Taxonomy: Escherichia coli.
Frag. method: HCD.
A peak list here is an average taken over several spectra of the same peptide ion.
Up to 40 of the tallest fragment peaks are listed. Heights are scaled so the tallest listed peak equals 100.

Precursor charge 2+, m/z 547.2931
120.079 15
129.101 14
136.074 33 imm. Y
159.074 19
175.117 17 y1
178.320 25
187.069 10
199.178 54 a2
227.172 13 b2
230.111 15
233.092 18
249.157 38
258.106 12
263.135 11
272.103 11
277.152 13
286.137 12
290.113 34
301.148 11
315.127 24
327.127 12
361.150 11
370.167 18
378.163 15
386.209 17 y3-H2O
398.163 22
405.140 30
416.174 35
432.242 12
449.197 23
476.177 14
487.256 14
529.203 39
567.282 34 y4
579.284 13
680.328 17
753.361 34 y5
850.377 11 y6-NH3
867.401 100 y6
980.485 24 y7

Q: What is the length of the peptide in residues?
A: Peptide length = 8 residues.

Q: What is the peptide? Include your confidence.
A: {"ILNWYQTR": 0.99}

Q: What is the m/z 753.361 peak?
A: The peak at m/z 753.361 belongs to y5, i.e. the last 5 residues (WYQTR), charge 1+.